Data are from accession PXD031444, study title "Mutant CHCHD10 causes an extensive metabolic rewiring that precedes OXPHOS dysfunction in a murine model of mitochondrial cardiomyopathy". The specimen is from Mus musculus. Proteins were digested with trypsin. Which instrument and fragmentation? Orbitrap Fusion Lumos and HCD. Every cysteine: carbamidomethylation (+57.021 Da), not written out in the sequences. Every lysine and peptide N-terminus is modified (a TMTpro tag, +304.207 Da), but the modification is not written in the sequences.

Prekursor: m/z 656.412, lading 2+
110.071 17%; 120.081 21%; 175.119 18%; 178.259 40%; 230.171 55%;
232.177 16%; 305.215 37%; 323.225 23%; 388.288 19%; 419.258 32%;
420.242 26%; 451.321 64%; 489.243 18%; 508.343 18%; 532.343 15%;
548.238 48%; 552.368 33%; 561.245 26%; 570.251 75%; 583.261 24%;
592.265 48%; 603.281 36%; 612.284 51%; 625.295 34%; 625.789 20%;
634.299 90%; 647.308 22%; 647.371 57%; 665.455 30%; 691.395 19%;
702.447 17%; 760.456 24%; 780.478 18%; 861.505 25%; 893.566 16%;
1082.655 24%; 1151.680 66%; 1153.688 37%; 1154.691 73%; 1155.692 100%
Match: DTLGIGK
Estimated confidence: toss-up, 55%
Ion assignments: {"451.321": "y1", "305.215": "cleaved tag", "420.242": "b1", "861.505": "b6", "691.395": "b4", "508.343": "y2"}